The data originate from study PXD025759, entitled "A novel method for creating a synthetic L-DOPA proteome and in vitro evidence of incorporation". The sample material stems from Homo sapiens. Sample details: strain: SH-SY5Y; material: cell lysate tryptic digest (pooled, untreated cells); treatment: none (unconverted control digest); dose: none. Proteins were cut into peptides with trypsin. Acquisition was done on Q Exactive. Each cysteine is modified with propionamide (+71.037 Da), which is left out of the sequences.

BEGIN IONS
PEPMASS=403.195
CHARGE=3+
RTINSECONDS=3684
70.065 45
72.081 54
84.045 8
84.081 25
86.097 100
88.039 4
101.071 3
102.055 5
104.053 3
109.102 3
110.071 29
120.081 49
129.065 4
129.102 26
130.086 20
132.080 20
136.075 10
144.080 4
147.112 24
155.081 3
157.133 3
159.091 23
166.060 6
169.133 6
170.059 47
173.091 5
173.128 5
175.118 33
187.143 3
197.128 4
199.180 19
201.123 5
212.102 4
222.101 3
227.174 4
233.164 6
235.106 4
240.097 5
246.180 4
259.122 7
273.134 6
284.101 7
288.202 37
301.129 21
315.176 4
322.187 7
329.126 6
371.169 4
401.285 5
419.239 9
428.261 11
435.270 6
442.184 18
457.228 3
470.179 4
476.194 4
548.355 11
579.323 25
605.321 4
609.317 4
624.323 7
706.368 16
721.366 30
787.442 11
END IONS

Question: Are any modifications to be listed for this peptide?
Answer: No reportable modification.

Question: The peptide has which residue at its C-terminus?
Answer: That is lysine (K).

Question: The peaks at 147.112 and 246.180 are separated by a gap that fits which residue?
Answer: The gap is 99.068, which matches valine (V), residue mass 99.068.

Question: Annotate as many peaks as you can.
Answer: [(147.112, "y1"), (246.180, "y2"), (197.128, "y3^2+"), (721.366, "y6"), (129.102, "y1-H2O"), (130.086, "y1-NH3"), (329.126, "internal-PGC"), (476.194, "internal-PGCF"), (70.065, "imm. P"), (72.081, "imm. V"), (84.081, "imm. K-NH3"), (110.071, "imm. H"), (120.081, "imm. F"), (136.075, "imm. Y"), (159.091, "imm. W")]

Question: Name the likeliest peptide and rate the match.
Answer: WYHPGCFVK (confidence 99%)